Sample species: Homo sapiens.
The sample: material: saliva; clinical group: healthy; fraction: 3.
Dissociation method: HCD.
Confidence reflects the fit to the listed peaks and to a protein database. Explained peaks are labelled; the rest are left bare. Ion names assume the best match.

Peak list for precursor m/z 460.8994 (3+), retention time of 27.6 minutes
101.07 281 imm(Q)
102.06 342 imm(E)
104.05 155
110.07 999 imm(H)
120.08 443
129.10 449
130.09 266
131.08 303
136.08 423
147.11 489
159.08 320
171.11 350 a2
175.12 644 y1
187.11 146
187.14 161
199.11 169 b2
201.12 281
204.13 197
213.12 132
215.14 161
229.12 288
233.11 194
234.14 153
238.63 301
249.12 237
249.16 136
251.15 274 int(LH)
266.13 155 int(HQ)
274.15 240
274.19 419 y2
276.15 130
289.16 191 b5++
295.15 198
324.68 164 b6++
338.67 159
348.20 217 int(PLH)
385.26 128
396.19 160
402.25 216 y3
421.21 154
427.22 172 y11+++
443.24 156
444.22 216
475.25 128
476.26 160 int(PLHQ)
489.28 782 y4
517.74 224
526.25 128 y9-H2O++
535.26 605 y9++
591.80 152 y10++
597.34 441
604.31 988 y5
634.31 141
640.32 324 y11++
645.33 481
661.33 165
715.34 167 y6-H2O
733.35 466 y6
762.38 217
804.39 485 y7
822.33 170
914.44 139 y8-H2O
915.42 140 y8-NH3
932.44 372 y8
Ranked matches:
1) TPLHQAEDSQVR	high
Formula: C57H93N19O21
Mass error: -2.1 ppm
Share of listed intensity explained: 52%
Bond coverage: 11 of 11
Protein match: Alpha-2-macroglobulin-like protein 1 (A2ML1, A8K2U0)
Neutral mass: 1379.676 Da